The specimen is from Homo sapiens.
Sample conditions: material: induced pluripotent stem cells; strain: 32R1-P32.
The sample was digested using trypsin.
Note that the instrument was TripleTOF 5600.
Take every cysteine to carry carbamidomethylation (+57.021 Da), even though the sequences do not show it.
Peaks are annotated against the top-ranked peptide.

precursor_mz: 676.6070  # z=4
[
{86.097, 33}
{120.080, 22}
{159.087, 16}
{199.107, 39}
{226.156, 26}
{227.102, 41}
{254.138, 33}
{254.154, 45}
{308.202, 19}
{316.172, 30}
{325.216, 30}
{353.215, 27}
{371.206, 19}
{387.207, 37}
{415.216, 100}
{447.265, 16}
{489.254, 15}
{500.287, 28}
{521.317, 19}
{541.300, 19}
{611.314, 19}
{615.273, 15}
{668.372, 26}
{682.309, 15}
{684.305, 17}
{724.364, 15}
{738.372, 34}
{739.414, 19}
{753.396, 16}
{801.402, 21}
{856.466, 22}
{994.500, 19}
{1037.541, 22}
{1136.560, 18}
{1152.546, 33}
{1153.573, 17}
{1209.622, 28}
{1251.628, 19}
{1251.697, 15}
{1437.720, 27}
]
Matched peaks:
mz,ion
415.216,y4
1037.541,y10
254.154,b3
353.215,b4
521.317,b6
668.372,b7
739.414,b8
226.156,a3
371.206,int. ALW
500.287,int. PAFAL
86.097,immonium L/I
120.080,immonium F
Candidate: GPVVPAFALWDGELLTHSGLEVPEGL 0.90
Theoretical neutral mass: 2702.3956 Da | Precursor error: +1.2 ppm | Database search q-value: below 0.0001 | Protein match: SPRY domain-containing protein 4 (SPRYD4, Q8WW59) | Position in protein: 182-207 | Organism: Homo sapiens | Neutral mass: 2702.399 Da | Order not fixed by the main ion series: G1-V3, P5-A6, L9-T16, H17-V22, P23-L26